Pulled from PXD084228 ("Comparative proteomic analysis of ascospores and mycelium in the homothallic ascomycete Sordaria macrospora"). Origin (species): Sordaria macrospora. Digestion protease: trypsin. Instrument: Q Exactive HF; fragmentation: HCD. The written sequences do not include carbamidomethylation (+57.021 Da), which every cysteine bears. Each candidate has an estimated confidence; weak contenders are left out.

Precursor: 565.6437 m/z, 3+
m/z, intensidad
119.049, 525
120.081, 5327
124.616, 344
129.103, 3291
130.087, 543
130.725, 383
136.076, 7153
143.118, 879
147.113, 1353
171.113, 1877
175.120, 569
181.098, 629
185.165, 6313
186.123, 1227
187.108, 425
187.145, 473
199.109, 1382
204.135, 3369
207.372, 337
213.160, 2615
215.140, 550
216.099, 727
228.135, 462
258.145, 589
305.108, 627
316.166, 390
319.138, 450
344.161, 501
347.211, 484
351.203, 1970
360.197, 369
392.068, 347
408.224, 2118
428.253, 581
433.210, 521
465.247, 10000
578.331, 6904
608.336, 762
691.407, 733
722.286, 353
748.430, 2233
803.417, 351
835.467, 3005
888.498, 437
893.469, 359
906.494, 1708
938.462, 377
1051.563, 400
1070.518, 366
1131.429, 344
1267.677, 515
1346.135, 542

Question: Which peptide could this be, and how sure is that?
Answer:
1. LVSQPTYASGLIGGFGK (99%)

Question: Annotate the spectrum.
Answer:
* 120.081 = F immonium
* 129.103 = y1-H2O
* 130.087 = y1-NH3
* 136.076 = Y immonium
* 143.118 = int GL-CO
* 147.113 = y1
* 171.113 = int GL
* 181.098 = int PT-H2O
* 185.165 = a2
* 186.123 = y2-H2O
* 187.108 = y2-NH3
* 199.109 = int PT
* 204.135 = y2
* 213.160 = b2
* 216.099 = int SQ
* 228.135 = int IGG
* 258.145 = int SGL
* 319.138 = int GGFG
* 351.203 = y3
* 408.224 = y4
* 428.253 = b4
* 433.210 = int PTYA
* 465.247 = y5
* 578.331 = y6
* 608.336 = b6-H2O
* 691.407 = y7
* 748.430 = y8
* 835.467 = y9
* 888.498 = y10-H2O
* 906.494 = y10
* 1051.563 = y11-H2O
* 1267.677 = y13

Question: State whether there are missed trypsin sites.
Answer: Missed cleavages: none.

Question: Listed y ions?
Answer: y1, y2, y3, y4, y5, y6, y7, y8, y9, y10 and y13.

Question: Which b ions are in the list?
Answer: b2 and b4.